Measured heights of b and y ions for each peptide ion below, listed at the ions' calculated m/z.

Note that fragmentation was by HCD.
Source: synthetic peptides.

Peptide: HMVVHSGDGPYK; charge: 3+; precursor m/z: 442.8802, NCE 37
147.113   0.45 y1+
269.107   1.00 b2+
302.655   0.35 b5++
310.176   0.15 y2+
346.171   0.13 b6++
368.175   0.73 b3+
374.682   0.10 b7++
407.229   0.15 y3+
430.698   0.10 y8++
432.195   0.46 b8++
460.706   0.62 b9++
464.250   0.46 y4+
467.243   0.81 b4+
509.232   0.04 b10++
579.277   0.07 y5+
595.287   0.05 y11++
604.302   0.08 b5+
636.299   0.15 y6+
723.331   0.28 y7+
860.390   0.06 y8+
863.383   0.03 b8+
920.404   0.05 b9+
959.458   0.03 y9+

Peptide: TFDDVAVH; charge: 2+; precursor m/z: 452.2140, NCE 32
156.077   1.00 y1+
249.123   0.13 b2+
255.145   0.34 y2+
326.182   0.16 y3+
364.150   0.04 b3+
425.251   0.14 y4+
540.278   0.15 y5+
655.305   0.43 y6+
802.373   0.05 y7+

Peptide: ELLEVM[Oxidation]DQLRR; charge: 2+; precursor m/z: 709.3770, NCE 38
175.119   0.51 y1+
243.134   1.00 b2+
331.220   0.02 y2+
344.198   0.06 y5++
356.218   0.19 b3+
444.304   0.02 y3+
467.250   0.14 y7++
485.261   0.18 b4+
572.363   0.31 y4+
584.329   0.05 b5+
687.390   0.05 y5+
834.425   0.02 y6+

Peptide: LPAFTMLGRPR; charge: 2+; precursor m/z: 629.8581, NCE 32
175.119   0.15 y1+
211.144   0.15 b2+
272.172   0.14 y2+
282.181   0.10 b3+
365.213   0.02 y6++
415.737   0.03 y7++
429.250   0.17 b4+
485.294   0.08 y4+
489.271   0.06 y8++
524.790   0.08 y9++
573.316   1.00 y10++
598.378   0.05 y5+
661.338   0.03 b6+
729.419   0.10 y6+
774.422   0.18 b7+
830.466   0.25 y7+
977.535   0.10 y8+
987.544   0.07 b9+
1048.572   0.11 y9+
1084.597   0.04 b10+
1145.625   0.05 y10+

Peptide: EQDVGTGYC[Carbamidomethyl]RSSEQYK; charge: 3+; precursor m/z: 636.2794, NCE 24
258.108   0.04 b2+
373.135   0.01 b3+
529.240   0.02 y8++
610.772   0.02 y9++
630.273   0.01 b6+
639.283   0.13 y10++
689.806   0.08 y11++
718.317   1.00 y12++
767.851   0.12 y13++
825.365   0.33 y14++

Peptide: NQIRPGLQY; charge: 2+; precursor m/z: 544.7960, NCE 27
182.081   0.38 y1+
243.109   0.65 b2+
310.140   0.15 y2+
356.193   0.14 b3+
390.230   0.08 b7++
454.259   0.39 b8++
487.775   0.02 y8++
512.294   0.59 b4+
577.298   0.45 y5+
666.368   0.07 b6+
733.399   0.48 y6+
779.452   0.69 b7+
846.483   1.00 y7+
907.511   0.34 b8+
974.542   0.02 y8+

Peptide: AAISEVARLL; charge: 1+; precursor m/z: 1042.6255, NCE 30
256.166   0.15 b3+
343.198   0.12 b4+
401.287   0.18 y3+
472.240   0.42 b5+
472.324   0.16 y4+
571.309   0.40 b6+
571.393   0.64 y5+
642.346   0.16 b7+
798.447   1.00 b8+
911.531   0.52 b9+

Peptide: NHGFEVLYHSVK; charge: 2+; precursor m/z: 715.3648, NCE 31
147.113   0.08 y1+
246.181   0.06 y2+
252.109   1.00 b2+
309.131   0.19 b3+
333.213   0.21 y3+
456.199   0.07 b4+
470.272   0.20 y4+
549.262   0.08 b9++
585.242   0.07 b5+
589.814   0.01 y10++
592.778   0.12 b10++
633.336   0.16 y5+
642.312   0.03 b11++
658.343   0.24 y11++
684.310   0.07 b6+
746.420   0.10 y6+
797.394   0.07 b7+
845.488   0.07 y7+
960.457   0.07 b8+
974.531   0.09 y8+
1097.516   0.03 b9+
1121.599   0.11 y9+
1178.620   0.41 y10+

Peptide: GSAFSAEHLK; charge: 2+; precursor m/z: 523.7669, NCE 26
145.061   0.09 b2+
147.113   0.08 y1+
216.098   0.14 b3+
260.197   0.05 y2+
342.687   0.02 y6++
363.166   0.07 b4+
397.256   0.07 y3+
416.222   0.44 y7++
450.198   0.03 b5+
451.740   0.31 y8++
495.256   0.14 y9++
526.298   0.11 y4+
597.336   0.25 y5+
684.367   1.00 y6+
787.337   0.04 b8+
831.436   0.62 y7+
900.421   0.07 b9+
902.473   0.15 y8+

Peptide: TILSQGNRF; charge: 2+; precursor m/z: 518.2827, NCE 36
215.139   0.41 b2+
322.187   0.02 y2+
328.223   0.03 b3+
493.252   0.20 y4+
621.310   0.16 y5+
708.342   0.69 y6+
821.426   1.00 y7+

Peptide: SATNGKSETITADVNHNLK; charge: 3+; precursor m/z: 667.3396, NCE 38
147.113   0.56 y1+
159.076   0.84 b2+
260.124   0.19 b3+
260.197   0.09 y2+
313.174   0.08 y5++
362.709   0.05 y6++
374.167   0.06 b4+
374.240   0.52 y3+
420.222   0.25 y7++
431.188   0.08 b5+
455.741   0.09 y8++
506.265   0.09 y9++
511.299   0.69 y4+
559.283   0.08 b6+
625.342   0.88 y5+
646.315   0.08 b7+
724.410   0.53 y6+
775.358   0.28 b8+
813.926   0.06 y15++
839.437   0.77 y7+
876.406   0.73 b9+
910.474   0.73 y8+
1011.522   1.00 y9+
1124.606   0.08 y10+

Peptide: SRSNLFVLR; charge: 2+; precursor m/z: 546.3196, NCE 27
175.119   1.00 y1+
244.140   0.18 b2+
288.203   0.11 y2+
331.172   0.04 b3+
353.188   0.07 b6++
387.271   0.09 y3+
402.722   0.05 b7++
445.215   0.03 b4+
459.264   0.02 b8++
502.804   0.06 y8++
534.340   0.19 y4+
558.299   0.09 b5+
647.424   0.09 y5+
705.368   0.19 b6+
761.467   0.10 y6+
804.436   0.32 b7+
848.499   0.38 y7+
917.520   0.42 b8+

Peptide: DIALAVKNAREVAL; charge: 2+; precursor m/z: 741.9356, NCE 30
132.102   0.04 y1+
203.139   0.05 y2+
229.118   0.40 b2+
300.155   1.00 b3+
413.239   0.31 b4+
450.767   0.03 y8++
484.277   0.38 b5+
500.301   0.06 y9++
526.814   0.12 b10++
535.819   0.15 y10++
583.345   0.10 b6+
587.351   0.05 y5+
591.336   0.13 b11++
592.362   0.27 y11++
627.880   0.41 y12++
640.870   0.16 b12++
658.388   0.11 y6+
676.388   0.22 b13++
684.422   0.15 y13++
711.440   0.02 b7+
772.431   0.42 y7+
825.483   0.02 b8+
900.526   0.57 y8+
999.595   0.45 y9+
1052.621   0.04 b10+
1070.632   0.63 y10+
1183.716   0.13 y11+
1254.753   0.09 y12+

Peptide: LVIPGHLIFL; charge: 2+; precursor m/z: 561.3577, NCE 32
132.102   0.08 y1+
213.160   1.00 b2+
279.170   0.22 y2+
326.244   0.05 b3+
617.377   0.05 b6+
642.397   0.03 y5+
730.461   0.09 b7+
796.472   0.60 y7+
843.545   0.08 b8+
909.556   0.30 y8+